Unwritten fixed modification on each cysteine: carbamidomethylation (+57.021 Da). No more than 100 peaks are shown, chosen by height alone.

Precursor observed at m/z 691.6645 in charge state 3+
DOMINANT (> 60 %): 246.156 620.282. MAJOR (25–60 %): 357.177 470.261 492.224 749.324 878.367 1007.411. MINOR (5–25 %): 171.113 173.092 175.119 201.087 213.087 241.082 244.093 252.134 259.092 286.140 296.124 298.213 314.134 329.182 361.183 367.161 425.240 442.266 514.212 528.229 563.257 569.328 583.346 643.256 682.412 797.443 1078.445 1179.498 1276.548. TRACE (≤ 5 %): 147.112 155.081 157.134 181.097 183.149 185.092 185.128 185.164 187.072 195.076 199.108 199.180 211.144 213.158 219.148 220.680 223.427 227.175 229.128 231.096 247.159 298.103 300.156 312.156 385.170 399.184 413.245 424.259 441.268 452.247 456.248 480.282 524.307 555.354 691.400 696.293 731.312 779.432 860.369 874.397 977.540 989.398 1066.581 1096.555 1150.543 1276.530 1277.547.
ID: IGDAILVDPTAEEEGAMDAR (firm, 99%)
Molecular formula: C86H141N23O34S; Monoisotopic mass: 2071.9732 Da; Explained intensity: 89%; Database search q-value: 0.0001; Source protein: Exosome complex component Rrp42 (ecx2, A0A060HBQ2); Taxon: Nitrososphaera viennensis
Marked peaks:
y1 175.119
y2 246.156
y3 361.183
y3(2+) 181.097
y4 492.224
y5 563.257
y6 620.282
y7 749.324
y8 878.367
y9 1007.411
y10 1078.445
y11 1179.498
y12 1276.548
y13(2+) 696.293
b2 171.113
b3 286.140
b4 357.177
b5 470.261
b6 583.346
b7 682.412
b8 797.443
b11 1066.581
y2-NH3 229.128
y7-H2O 731.312
y9-H2O 989.398
b5-H2O 452.247
b8-H2O 779.432
a4 329.182
a5 442.266
a6 555.354
TA-H2O internal 155.081
AI-CO internal 157.134
TA internal 173.092
DP-CO internal 185.092
AI internal 185.128
LV-CO internal 185.164
DA internal 187.072
PT internal 199.108
IL-CO internal 199.180
AE internal 201.087
DP internal 213.087
LV internal 213.158
IL internal 227.175
EE-CO internal 231.096
EE-H2O internal 241.082
GDA internal 244.093
EE internal 259.092
DPT-H2O internal 296.124
AIL internal 298.213
DAI internal 300.156
VDP internal 312.156
DPT internal 314.134
DPTA internal 385.170
LVDP internal 425.240
ILVD internal 441.268
PTAEE internal 528.229
y2+i 247.159
y12+i 1277.547

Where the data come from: Taxonomy: Nitrososphaera viennensis EN76. Recorded for this sample: strain: EN76; material: cells; treatment: copper limitation (TETA chelator); time: 13 days; extract: TRIzol protein extract. The digesting enzyme was trypsin. Instrument = Q Exactive Plus. Where isotope peaks gave a fragment's charge, it was converted to its singly charged m/z.